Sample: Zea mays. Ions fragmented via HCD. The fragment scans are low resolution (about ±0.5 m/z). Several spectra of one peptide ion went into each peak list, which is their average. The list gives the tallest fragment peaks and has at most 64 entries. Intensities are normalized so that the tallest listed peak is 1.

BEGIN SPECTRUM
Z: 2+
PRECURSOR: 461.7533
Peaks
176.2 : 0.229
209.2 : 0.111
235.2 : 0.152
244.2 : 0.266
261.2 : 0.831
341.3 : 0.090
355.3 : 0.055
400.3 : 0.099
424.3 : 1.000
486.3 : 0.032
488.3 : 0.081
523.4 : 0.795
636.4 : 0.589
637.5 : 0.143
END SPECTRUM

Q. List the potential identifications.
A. TGQIVYNK [99%]

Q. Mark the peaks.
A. 244.2 is y2-NH3 | 261.2 is y2 | 400.3 is b4 | 424.3 is y3 | 523.4 is y4 | 636.4 is y5 | 637.5 is y5 iso1

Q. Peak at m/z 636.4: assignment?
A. m/z 636.4 is labelled y5, which refers to the last 5 residues (IVYNK), charge 1+.